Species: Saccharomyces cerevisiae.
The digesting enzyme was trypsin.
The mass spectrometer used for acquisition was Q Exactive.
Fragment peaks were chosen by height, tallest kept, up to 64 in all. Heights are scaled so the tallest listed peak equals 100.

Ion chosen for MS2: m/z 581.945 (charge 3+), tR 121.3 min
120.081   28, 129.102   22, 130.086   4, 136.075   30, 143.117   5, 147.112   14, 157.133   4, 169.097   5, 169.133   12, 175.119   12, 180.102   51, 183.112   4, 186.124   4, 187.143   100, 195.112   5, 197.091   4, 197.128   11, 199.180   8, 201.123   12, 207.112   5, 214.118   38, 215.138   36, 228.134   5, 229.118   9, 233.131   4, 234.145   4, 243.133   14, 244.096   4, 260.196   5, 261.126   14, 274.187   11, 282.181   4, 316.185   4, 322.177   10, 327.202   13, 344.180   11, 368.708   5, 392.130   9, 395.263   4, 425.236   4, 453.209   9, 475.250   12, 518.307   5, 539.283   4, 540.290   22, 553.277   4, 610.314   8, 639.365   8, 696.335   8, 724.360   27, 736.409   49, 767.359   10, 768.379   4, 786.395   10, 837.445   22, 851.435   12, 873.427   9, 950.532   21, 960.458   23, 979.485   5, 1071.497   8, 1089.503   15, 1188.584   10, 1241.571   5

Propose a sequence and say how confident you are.
IM[+15.9949]LEC[+45.9877]LQDPVHEVR
Chance of being right: 99%

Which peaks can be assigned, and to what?
y(1) 175.119 | y(2) 274.187 | y(4) 540.290 | y(6) 736.409 | y(6)^2 368.708 | y(7) 851.435 | y(8) 979.485 | y(10) 1241.571 | b(2) 261.126 | b(2)-64 197.128 | a(2) 233.131
Likely interfering peptide: VNLLNAFASSK (2+, m/z 582.32): y(1) 147.112 | b(2) 214.118 | y(2) 234.145 | b(3) 327.202 | y(5) 539.283 | y(6) 610.314 | y(7) 724.360 | y(8) 837.445 | y(9) 950.532